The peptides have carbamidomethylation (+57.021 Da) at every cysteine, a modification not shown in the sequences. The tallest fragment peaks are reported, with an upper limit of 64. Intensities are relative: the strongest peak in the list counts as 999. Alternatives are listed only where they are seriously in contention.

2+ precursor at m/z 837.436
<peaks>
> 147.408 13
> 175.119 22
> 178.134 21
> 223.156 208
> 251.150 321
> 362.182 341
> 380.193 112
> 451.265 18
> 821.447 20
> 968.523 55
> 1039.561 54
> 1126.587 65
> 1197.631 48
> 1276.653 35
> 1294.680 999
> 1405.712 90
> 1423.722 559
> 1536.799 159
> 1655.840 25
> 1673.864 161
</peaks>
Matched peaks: 175.119 is y1; 223.156 is a2; 251.150 is b2; 362.182 is b3-H2O; 380.193 is b3; 451.265 is y3; 821.447 is y6; 968.523 is y7; 1039.561 is y8; 1126.587 is y9; 1197.631 is y10; 1276.653 is y11-H2O; 1294.680 is y11; 1405.712 is y12-H2O; 1423.722 is y12; 1536.799 is y13; 1673.864 is p
ID: HLEPASAFQLELYR (0.99)
Chemical formula: C77H116N20O22; Monoisotopic mass: 1672.8573 Da; Observed mass: 1672.857 Da

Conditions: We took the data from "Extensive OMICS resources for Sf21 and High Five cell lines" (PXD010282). Organisms in this study: Spodoptera frugiperda and Trichoplusia ni. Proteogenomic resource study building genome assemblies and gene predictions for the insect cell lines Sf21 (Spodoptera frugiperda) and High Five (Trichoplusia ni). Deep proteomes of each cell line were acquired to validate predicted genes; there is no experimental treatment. Sample details: strain: High Five; material: cells; extract: tryptic peptides, high pH reversed-phase prefractionated; method: MaxQuant Andromeda peak list, HCD FTMS. Digestion protease: trypsin. Charge deconvolution was applied to those fragments whose charge was readable.